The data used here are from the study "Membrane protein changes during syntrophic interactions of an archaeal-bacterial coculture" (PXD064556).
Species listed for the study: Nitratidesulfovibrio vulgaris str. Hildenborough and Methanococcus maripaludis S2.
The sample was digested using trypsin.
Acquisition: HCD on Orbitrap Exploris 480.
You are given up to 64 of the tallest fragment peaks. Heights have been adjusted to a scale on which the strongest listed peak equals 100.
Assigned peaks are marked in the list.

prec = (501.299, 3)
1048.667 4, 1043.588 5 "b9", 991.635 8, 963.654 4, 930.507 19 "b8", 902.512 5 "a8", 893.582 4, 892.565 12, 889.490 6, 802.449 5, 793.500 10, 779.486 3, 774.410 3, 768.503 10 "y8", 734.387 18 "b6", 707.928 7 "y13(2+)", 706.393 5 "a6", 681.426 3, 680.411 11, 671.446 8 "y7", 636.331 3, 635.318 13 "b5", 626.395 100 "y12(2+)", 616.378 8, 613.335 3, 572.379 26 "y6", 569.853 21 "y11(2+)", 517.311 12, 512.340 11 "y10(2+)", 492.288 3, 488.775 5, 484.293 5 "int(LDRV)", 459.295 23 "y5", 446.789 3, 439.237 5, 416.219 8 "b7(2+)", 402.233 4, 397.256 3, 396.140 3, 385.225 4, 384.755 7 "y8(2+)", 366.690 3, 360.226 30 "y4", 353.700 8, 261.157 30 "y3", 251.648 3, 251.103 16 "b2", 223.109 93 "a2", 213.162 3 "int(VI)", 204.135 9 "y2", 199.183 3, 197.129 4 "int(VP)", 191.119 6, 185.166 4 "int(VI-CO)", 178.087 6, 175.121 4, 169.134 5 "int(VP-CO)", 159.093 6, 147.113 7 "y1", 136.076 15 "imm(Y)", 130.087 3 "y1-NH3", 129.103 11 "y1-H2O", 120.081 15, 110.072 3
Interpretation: SYLDRVPVIVVGGK [near certain]
Modifications: none
Molecular formula: C69H116N18O19
Calculated monoisotopic mass: 1500.8664 Da
Intensity explained: 74%
Bonds covered: 13 of 13
Source protein: Glutamate synthase alpha subunit C-terminal domain-containing protein (DVU_1821, Q72B18)
Organism: Nitratidesulfovibrio vulgaris
Measured neutral mass: 1500.875 Da
Order taken from the database: none